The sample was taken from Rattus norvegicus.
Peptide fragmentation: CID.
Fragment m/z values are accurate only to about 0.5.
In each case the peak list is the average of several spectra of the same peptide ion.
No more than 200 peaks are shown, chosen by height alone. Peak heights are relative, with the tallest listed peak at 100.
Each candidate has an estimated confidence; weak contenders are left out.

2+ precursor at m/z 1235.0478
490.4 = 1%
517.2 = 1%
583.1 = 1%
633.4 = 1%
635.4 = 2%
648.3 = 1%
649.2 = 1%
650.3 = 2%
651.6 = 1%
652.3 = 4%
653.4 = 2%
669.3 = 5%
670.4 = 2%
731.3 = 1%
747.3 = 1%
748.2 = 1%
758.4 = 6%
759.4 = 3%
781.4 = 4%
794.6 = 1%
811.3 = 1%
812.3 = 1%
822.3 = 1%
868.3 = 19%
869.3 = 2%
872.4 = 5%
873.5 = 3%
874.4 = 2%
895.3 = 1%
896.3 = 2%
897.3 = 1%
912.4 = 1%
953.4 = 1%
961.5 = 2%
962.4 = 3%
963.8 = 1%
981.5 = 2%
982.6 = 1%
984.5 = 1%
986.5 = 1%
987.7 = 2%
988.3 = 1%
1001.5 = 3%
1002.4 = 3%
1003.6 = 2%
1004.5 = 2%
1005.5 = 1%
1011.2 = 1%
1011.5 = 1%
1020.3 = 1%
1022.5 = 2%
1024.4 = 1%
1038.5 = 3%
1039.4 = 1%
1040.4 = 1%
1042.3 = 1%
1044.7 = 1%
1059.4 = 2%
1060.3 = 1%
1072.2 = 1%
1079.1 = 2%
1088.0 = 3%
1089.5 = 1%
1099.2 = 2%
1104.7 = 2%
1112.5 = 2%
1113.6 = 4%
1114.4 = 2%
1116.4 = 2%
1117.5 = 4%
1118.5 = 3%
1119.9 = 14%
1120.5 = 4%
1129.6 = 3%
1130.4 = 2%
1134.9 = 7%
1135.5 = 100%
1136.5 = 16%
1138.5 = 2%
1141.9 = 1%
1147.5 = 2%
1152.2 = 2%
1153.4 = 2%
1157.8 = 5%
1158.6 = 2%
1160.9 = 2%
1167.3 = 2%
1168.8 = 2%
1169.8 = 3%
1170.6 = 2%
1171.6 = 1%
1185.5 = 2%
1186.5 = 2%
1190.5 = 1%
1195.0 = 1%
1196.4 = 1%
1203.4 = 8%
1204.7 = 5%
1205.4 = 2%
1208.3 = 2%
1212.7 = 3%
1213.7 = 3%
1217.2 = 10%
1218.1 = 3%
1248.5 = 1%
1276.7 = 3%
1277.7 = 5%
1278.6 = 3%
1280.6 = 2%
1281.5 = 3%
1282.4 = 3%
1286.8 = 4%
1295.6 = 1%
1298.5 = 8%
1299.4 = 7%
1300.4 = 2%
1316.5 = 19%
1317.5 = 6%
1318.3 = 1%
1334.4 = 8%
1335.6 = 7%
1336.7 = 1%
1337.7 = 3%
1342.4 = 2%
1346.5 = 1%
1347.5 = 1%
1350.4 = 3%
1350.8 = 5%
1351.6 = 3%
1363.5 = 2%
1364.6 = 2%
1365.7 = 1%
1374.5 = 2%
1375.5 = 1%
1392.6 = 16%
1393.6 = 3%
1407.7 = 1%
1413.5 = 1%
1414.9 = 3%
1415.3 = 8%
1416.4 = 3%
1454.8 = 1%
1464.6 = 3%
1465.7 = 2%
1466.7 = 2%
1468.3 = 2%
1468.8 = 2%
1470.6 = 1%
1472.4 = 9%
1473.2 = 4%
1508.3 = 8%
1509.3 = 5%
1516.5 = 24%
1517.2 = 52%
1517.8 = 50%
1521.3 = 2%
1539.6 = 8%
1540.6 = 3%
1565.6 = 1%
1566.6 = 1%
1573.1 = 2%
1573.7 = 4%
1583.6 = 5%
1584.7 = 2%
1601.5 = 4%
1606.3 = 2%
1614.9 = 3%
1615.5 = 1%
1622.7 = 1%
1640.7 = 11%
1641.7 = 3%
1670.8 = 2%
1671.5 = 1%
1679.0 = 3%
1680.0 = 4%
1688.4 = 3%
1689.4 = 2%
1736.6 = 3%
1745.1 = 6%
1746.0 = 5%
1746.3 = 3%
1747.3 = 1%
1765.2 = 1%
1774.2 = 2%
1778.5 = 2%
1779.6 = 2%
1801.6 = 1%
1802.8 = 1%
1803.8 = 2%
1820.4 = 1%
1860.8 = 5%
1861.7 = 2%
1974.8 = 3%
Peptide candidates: {"MYSINGYTFGSLPGLSMC[Carbamidomethyl]AEDR": "99%"}
PTMs: carbamidomethylation on C18 | Elemental formula: C106H161N27O35S3 | From protein: Ceruloplasmin (Cp, P13635) | Position in protein: 258-279 | Taxon: Rattus norvegicus
Peak annotations:
1135.5 y10
1316.5 b12-18
868.3 y7
1392.6 y13
1136.5 y10 iso1
1640.7 y15
1539.6 y14
1203.4 b11-18
1860.8 y17
1573.7 a15
781.4 y6
1393.6 y13 iso1
1641.7 y15 iso1
1038.5 y9
1088.0 y20^2
1974.8 y18
1540.6 y14 iso1
1059.4 b9-18
650.3 y5
869.3 y7 iso1
981.5 y8
1670.8 b16-18
1861.7 y17 iso1
1039.4 y9 iso1
1060.3 b9-18 iso1
982.6 y8 iso1